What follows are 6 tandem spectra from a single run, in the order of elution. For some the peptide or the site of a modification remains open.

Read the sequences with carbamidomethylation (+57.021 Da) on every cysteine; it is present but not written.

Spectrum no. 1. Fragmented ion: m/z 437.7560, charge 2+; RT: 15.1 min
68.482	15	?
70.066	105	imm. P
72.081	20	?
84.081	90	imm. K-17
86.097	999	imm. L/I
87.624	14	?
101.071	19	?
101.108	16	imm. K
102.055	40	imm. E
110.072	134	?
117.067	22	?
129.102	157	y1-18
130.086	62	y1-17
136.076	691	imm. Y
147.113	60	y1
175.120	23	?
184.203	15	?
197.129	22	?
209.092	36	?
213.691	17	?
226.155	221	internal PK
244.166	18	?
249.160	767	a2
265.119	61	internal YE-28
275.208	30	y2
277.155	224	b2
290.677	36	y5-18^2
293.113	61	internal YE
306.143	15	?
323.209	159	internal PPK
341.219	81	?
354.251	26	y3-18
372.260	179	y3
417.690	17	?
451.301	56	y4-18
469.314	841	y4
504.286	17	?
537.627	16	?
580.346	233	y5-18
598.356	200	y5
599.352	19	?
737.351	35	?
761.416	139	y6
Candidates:
  LYEPPKK (0.99)
Monoisotopic mass: 873.4960 Da
Taxon: Anaerostipes caccae

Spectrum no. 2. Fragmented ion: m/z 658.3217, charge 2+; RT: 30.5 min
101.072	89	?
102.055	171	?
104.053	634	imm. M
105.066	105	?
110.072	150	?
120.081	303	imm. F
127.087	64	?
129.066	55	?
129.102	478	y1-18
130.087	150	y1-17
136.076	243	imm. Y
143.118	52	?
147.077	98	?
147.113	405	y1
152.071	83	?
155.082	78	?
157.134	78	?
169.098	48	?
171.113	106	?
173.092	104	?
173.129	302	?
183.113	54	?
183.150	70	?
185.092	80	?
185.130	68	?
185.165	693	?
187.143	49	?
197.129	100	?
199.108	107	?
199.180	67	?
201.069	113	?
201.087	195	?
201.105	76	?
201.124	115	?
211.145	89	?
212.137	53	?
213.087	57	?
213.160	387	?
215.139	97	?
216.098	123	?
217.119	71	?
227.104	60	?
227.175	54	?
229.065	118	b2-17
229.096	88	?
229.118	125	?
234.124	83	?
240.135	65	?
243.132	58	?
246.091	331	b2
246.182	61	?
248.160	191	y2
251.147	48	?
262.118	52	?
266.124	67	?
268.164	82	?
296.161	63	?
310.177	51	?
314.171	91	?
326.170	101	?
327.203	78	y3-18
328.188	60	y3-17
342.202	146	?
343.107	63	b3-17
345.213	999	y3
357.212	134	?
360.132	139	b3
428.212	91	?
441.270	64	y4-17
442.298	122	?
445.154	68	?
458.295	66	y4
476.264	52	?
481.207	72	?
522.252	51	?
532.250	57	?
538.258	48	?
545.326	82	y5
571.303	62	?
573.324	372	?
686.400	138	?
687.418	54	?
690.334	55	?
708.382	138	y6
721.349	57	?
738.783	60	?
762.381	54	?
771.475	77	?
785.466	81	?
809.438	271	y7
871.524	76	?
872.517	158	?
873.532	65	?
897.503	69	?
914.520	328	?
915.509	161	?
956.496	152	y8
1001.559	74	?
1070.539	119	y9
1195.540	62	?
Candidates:
  MNNFTYSIPTK (0.99)
Monoisotopic mass: 1314.6278 Da
Taxon: Anaerostipes caccae

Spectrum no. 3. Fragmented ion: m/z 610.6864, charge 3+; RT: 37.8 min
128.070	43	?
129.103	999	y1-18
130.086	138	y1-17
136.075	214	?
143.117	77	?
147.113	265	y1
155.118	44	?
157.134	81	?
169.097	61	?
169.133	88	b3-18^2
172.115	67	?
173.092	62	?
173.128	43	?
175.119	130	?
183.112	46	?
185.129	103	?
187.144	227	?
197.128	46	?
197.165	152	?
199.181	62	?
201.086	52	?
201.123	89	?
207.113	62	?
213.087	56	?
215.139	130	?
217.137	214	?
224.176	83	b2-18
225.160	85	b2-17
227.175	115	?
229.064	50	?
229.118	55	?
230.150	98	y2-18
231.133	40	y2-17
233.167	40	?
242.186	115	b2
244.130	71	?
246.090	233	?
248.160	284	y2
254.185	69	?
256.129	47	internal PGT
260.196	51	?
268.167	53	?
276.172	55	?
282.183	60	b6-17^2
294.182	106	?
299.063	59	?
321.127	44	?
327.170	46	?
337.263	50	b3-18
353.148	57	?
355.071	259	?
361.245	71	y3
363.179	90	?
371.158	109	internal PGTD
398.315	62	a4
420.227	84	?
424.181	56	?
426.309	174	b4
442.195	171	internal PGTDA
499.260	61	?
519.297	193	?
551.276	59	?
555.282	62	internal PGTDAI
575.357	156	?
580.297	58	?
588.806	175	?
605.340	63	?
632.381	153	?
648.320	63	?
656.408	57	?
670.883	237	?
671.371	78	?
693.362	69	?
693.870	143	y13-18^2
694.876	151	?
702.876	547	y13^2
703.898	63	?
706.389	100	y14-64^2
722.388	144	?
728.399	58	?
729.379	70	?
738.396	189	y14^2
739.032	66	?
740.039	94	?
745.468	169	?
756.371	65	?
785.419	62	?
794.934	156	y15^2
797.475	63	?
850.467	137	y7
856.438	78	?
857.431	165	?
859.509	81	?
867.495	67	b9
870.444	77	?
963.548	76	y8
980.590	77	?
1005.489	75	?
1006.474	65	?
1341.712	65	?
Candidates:
  KLLAPGTDAIKDM(+15.99)VITK (0.99)
Monoisotopic mass: 1829.0332 Da
Taxon: Anaerostipes caccae

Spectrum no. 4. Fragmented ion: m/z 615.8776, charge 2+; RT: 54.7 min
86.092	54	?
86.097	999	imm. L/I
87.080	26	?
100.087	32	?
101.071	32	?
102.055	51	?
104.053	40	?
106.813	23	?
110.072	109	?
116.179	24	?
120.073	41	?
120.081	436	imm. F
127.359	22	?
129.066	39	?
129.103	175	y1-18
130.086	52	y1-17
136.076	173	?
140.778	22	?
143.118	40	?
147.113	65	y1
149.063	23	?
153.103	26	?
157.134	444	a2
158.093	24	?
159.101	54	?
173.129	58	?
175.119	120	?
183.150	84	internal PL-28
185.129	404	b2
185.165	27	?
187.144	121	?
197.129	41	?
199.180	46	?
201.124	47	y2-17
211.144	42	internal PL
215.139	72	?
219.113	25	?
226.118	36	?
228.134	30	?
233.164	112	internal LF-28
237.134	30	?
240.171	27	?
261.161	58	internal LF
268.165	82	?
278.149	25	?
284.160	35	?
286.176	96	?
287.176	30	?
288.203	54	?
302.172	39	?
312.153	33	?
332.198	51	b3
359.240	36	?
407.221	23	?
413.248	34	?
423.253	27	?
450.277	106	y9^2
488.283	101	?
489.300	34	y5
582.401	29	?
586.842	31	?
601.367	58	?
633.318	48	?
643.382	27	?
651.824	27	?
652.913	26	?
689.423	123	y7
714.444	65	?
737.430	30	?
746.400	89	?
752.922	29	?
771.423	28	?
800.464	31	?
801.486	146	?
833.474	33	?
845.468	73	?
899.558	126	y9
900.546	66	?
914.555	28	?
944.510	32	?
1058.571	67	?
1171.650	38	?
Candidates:
  ALFPLSISLAAK (0.90)
Monoisotopic mass: 1229.7384 Da
Taxon: Anaerostipes caccae

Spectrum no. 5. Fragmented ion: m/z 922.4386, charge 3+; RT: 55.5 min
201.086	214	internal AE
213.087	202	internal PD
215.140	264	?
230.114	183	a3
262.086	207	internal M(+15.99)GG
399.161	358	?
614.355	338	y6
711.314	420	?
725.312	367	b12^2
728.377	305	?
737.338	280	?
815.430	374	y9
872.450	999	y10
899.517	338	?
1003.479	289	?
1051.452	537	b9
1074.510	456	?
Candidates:
  GAEVM(+15.99)RDFEPDWIIAM(+15.99)GGGSPIDAAK (0.60)

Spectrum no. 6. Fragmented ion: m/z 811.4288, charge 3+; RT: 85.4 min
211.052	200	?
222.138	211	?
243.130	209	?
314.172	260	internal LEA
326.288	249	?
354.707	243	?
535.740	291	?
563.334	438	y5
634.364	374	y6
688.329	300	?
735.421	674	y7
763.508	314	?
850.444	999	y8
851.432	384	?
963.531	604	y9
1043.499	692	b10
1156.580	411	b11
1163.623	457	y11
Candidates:
  LSIGIENSNDLLEALDTAFAAVR (0.90)
Monoisotopic mass: 2431.2595 Da
Taxon: Pseudoramibacter alactolyticus

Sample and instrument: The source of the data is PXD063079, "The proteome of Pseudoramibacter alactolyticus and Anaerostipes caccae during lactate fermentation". Organisms in this study: Anaerostipes caccae and Pseudoramibacter alactolyticus. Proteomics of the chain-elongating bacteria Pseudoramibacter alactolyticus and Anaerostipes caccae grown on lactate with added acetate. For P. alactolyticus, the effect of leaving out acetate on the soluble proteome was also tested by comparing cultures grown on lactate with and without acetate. Mid-exponential cell pellets lysed by bead beating in deoxycholate/B-PER, TCA precipitation, reduction/alkylation, trypsin digestion, C18 tip cleanup; label-free nanoLC-MS/MS on Q Exactive, C18, positive mode, Top10 DDA. Conditions of this sample: material: cells; time: mid-exponential phase. Proteins were digested with trypsin. Instrument and fragmentation method: Q Exactive, HCD.